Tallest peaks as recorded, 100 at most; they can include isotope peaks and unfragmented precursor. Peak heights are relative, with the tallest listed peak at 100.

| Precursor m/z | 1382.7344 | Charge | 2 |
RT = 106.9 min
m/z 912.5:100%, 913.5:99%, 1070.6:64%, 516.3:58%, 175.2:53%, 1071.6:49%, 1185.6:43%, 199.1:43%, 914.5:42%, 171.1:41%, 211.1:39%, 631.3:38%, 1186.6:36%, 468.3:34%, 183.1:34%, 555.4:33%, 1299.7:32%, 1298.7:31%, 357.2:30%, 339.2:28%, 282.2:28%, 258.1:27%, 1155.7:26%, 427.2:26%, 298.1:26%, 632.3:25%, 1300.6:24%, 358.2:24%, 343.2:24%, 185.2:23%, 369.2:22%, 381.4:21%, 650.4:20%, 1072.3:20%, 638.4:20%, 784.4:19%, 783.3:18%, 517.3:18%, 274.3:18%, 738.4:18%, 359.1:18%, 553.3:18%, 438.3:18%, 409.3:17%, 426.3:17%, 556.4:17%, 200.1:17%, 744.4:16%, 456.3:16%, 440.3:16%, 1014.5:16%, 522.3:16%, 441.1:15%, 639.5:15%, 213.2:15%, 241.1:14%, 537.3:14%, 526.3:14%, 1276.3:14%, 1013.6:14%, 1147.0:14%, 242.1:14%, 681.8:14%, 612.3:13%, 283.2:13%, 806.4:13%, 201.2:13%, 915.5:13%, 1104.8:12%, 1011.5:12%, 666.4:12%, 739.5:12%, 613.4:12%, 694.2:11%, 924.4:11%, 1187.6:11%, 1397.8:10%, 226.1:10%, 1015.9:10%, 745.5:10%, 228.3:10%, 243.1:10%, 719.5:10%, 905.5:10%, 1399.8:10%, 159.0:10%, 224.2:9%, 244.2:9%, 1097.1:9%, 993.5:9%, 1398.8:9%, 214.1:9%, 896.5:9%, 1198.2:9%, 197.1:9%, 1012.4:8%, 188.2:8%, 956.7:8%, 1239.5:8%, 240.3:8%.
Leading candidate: VVLGSPLAGESLDEVIDGTPAIDEIVR (firm, 99%)
Formula: C121H202N30O43
Theoretical neutral mass: 2763.4542 Da
Precursor mass error: +0.0 ppm
Explained intensity: 37%
Bonds covered: 17 of 26
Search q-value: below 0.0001
Protein match: assimilatory sulfite reductase (ferredoxin) (MSMEI_4414, I7FQ98)
Organism: Mycolicibacterium smegmatis
Measured neutral mass: 2763.454 Da
Residues the ladder does not order: L3-G4, G9-E14, P20-A21, E24-I25
Ions assigned: a2 = 171.1; y1 = 175.2; b2 = 199.1; y2 = 274.3; b4 = 369.2; b5-H2O = 438.3; b5 = 456.3; y4 = 516.3; y4 isotope = 517.3; b6 = 553.3; y5 = 631.3; a7 = 638.4; b7 = 666.4; b8-H2O = 719.5; y6 = 744.4; b10-H2O = 905.5; y8 = 912.5; y9 = 1013.6; y19++ = 1014.5; y10 = 1070.6; y10 isotope = 1071.6; y11 = 1185.6; y11 isotope = 1186.6; y12 = 1298.7; y13 = 1397.8; y13 isotope = 1398.8

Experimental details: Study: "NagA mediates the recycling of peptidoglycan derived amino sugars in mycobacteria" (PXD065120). The sample was taken from Mycolicibacterium smegmatis. Recorded for this sample: material: whole cells; medium: Middlebrook 7H9; time: mid-exponential phase (OD600 0.8); genotype: nagA deletion mutant. Digestion protease: trypsin. Mass spectrometer: Orbitrap Fusion. Fragment m/z values are accurate only to about 0.5.